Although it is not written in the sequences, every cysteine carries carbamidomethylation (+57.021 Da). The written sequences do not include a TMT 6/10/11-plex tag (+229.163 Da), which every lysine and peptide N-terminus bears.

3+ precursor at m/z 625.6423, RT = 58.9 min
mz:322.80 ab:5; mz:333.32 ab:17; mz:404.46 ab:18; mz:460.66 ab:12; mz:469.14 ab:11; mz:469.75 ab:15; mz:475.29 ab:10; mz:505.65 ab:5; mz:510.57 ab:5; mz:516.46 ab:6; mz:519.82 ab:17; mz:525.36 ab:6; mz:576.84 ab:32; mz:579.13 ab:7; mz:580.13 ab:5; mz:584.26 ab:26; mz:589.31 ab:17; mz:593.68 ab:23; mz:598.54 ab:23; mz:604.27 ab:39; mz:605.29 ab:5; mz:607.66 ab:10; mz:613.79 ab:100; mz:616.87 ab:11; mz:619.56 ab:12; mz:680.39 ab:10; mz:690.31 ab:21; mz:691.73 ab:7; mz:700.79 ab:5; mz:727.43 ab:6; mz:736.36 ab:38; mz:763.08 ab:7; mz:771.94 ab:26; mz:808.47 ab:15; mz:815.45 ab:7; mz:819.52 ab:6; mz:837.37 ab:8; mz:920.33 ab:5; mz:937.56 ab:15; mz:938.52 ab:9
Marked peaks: 333.32: y3 | 469.75: y9^2 | 475.29: y5 | 519.82: b7^2 | 525.36: y10-18^2 | 584.26: b8-18^2 | 589.31: y6 | 593.68: b8^2 | 598.54: y11^2 | 680.39: b4 | 690.31: y7 or y13-18^2 | 700.79: b10^2 | 727.43: b11-18^2 | 736.36: b11^2 | 763.08: b12-18^2 | 771.94: b12^2 | 808.47: b5 | 815.45: b13^2 | 837.37: y8 | 937.56: b6
Leading candidate: TFTTQETM[Oxidation]TNAASAR
Match confidence: secure, 99%
Mods: oxidation on M8
Chemical formula: C74[13C]4H128N21[15N]O29S
Theoretical neutral mass: 1873.9043 Da
Share of listed intensity explained: 50%
Backbone bonds with an ion: 10 of 14
Order taken from the database: T1-T4, A14-R15

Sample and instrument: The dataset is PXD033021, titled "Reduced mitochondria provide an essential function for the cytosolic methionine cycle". Sample source (organism): Paratrimastix pyriformis. Recorded for this sample: material: cells; tmt channels: differential centrifugation subcellular fractions (LOPIT). Peptides were generated by digestion with trypsin. Acquisition details: instrument Orbitrap Fusion, fragmentation CID. MS2 resolution: low (0.5 m/z tolerance).